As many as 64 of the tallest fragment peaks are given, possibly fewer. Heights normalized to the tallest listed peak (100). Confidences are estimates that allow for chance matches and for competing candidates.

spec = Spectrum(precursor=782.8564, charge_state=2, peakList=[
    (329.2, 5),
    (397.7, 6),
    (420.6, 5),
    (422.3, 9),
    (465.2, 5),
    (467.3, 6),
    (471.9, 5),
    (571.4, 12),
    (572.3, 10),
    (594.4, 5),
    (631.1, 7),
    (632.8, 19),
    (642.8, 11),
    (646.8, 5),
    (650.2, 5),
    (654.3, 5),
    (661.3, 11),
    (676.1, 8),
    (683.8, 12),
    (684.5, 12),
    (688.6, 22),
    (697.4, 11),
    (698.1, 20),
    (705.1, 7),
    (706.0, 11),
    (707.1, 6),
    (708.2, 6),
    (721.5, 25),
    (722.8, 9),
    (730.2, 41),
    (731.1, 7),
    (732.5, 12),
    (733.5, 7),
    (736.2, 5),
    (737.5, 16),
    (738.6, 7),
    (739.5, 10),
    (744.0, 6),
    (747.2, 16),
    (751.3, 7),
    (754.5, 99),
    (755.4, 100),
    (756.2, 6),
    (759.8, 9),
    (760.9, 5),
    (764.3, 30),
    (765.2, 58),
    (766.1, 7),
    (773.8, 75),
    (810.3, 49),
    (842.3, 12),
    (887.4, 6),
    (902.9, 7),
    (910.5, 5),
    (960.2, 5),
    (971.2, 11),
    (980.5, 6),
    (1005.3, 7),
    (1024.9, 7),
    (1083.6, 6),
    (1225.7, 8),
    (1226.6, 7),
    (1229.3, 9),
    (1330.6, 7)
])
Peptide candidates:
#1 GIPNM[Oxidation]LLSEEETES | likely
#2 GIP[Oxidation]NMLLSEEETES | unlikely
These differ only in where the modification sits.
Annotation (first sequence): 465.2 = y4 | 594.4 = y5 | 810.3 = y7 | 755.4 = b7 | 842.3 = b8 | 1330.6 = b12 | 737.5 = b7-H2O | 1083.6 = b10-NH3 | 773.8 = precursor-H2O^2 | 738.6 = b7-H2O M+1

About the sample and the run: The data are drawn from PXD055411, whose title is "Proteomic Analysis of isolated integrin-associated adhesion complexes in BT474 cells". The sample was taken from Homo sapiens. Conditions of this sample: strain: BT474; material: isolated integrin-associated adhesion complexes. The instrument was LTQ FT. The fragment scans are low resolution (about ±0.5 m/z).